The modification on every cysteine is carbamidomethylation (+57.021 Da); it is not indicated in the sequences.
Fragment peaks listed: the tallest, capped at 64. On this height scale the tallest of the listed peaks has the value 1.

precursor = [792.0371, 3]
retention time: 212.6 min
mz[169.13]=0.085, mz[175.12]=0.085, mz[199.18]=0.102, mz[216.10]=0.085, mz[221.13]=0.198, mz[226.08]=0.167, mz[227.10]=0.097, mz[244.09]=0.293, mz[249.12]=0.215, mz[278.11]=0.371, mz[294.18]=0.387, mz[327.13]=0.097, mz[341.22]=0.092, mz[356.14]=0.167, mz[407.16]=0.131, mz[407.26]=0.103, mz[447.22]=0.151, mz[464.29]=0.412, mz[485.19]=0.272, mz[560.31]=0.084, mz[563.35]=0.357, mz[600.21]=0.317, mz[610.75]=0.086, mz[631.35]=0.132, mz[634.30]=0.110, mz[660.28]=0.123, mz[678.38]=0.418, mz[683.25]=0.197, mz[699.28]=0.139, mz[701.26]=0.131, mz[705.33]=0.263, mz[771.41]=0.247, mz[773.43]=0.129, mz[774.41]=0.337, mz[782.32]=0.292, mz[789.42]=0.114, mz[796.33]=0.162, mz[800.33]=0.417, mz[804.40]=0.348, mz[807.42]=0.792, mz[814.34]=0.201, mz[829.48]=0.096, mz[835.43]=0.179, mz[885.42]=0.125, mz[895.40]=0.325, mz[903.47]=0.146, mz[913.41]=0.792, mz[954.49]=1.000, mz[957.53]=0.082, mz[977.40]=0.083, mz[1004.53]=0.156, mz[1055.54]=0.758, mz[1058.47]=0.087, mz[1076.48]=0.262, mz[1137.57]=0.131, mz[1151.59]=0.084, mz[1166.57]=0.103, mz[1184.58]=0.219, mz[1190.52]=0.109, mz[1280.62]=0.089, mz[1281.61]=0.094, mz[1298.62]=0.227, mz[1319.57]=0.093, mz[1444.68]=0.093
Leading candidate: VPEEEDTIYNETFEDVGLFK - 99%
Chemical formula: C107H156N22O39
Calculated monoisotopic mass: 2373.0900 Da
Matched intensity: 72%
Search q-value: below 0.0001
Measured neutral mass: 2373.089 Da
Order not fixed by the main ion series: V1-D6, F19-K20
Fragment ions:
294.18 → y2
407.26 → y3
464.29 → y4
563.35 → y5
678.38 → y6
807.42 → y7
954.49 → y8
1055.54 → y9
1184.58 → y10
1298.62 → y11
699.28 → b6
800.33 → b7
913.41 → b8
1076.48 → b9
1190.52 → b10
1319.57 → b11
789.42 → y7-H2O
1166.57 → y10-H2O
1280.62 → y11-H2O
1281.61 → y11-NH3
782.32 → b7-H2O
895.40 → b8-H2O
1058.47 → b9-H2O
169.13 → a2
885.42 → a8
216.10 → internal-NE-CO
221.13 → internal-TF-CO
226.08 → internal-NE-H2O
227.10 → internal-PE
244.09 → internal-NE
249.12 → internal-TF
278.11 → internal-YN
356.14 → internal-PEE
407.16 → internal-YNE
485.19 → internal-PEEE
600.21 → internal-PEEED
701.26 → internal-PEEEDT

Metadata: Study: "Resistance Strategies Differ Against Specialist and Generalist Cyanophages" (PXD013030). Experimental condition: organism: Synechococcus; treatment: uninfected. Digested with trypsin. Note that the data were acquired on Q Exactive with HCD fragmentation.